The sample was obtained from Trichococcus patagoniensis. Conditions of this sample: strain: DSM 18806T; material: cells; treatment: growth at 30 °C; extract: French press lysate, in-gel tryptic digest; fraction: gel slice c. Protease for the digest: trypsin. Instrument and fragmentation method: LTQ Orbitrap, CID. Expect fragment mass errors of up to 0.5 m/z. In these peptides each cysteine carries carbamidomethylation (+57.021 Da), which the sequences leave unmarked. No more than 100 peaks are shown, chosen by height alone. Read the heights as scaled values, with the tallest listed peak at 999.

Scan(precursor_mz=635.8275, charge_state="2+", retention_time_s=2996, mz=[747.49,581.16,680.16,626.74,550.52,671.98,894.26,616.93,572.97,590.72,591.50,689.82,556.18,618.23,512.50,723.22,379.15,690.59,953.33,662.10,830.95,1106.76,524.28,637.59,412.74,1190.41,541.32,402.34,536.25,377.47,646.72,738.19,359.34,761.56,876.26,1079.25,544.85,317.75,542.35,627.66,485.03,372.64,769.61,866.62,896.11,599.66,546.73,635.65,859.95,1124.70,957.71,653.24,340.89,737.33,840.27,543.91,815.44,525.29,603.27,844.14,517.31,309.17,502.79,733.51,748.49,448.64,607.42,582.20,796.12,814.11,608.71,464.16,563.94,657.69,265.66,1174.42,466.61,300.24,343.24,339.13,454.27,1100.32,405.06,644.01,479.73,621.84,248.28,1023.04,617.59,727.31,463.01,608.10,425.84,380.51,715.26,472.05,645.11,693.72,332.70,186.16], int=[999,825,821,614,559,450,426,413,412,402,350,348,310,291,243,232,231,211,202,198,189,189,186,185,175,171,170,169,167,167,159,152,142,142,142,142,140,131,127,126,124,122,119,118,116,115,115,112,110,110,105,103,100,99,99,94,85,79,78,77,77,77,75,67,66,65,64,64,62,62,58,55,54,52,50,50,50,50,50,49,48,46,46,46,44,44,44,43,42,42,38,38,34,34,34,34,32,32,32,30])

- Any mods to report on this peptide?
  None.

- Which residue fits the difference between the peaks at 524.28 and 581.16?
  The separation is 56.88, consistent with glycine (G) at residue mass 57.02.

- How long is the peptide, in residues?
  The peptide is 11 residues long.

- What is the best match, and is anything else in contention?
  GIFSWVGFETK (confidence 99%)

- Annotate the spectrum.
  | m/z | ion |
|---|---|
| 747.49 | b7 |
| 581.16 | y5 |
| 680.16 | y6 |
| 626.74 | prec-H2O++ |
| 550.52 | y9++ |
| 894.26 | b8 |
| 953.33 | y8 |
| 524.28 | y4 |
| 876.26 | b8-H2O |
| 340.89 | y6++ |
| 525.29 | y4 M+1 |
| 748.49 | b7 M+1 |
| 607.42 | y10++ |
| 582.20 | y5 M+1 |
| 300.24 | b3-H2O |
| 405.06 | b4 |
| 248.28 | y2 |

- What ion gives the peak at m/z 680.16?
  m/z 680.16 is due to y6, that is, the last 6 residues (VGFETK), charge 1+.

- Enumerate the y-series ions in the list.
  y2, y4, y5, y6, y8, y9 and y10.

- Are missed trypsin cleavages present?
  None present.

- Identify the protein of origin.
  Glycosyltransferase involved in cell wall biosynthesis (C8U37_102154, A0A2T5IQE8), residues 184 to 194.